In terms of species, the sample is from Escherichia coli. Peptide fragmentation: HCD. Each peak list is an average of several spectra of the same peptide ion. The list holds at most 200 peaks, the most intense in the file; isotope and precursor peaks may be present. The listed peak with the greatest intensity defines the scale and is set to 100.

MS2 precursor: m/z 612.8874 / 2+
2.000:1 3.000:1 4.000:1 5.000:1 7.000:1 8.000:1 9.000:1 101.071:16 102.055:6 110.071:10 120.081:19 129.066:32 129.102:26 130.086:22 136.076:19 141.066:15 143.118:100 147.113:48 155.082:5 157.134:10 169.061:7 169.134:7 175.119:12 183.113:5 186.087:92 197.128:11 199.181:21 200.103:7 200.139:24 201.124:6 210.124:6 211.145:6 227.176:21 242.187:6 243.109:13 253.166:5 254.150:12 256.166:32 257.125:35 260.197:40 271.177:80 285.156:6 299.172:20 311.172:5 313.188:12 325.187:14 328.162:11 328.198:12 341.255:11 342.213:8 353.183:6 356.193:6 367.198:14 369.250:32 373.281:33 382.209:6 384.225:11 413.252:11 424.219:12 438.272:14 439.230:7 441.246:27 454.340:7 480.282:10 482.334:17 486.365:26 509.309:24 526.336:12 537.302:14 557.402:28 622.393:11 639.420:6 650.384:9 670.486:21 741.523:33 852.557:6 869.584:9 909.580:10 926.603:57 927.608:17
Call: AGGIGQALALLLK (99%)
Formula: C56H101N15O15
Theoretical neutral mass: 1223.7602 Da
Cleavages seen: 11 of 12
Source protein: Malate dehydrogenase (mdh, P61889)
Species: Escherichia coli
What each peak is: 101.071 is a2, 129.066 is b2, 129.102 is y1-H2O, 130.086 is y1-NH3, 147.113 is y1, 186.087 is b3, 242.187 is y2-H2O, 256.166 is internal ALA, 257.125 is internal GQA, 260.197 is y2, 271.177 is a4, 285.156 is internal GGIG, 299.172 is b4, 313.188 is internal QAL, 328.198 is a5, 356.193 is b5, 369.250 is internal ALAL, 373.281 is y3, 384.225 is internal QALA, 486.365 is y4, 557.402 is y5, 670.486 is y6, 741.523 is y7, 852.557 is y8-NH3, 869.584 is y8, 909.580 is y9-NH3, 926.603 is y9, 927.608 is y9 13C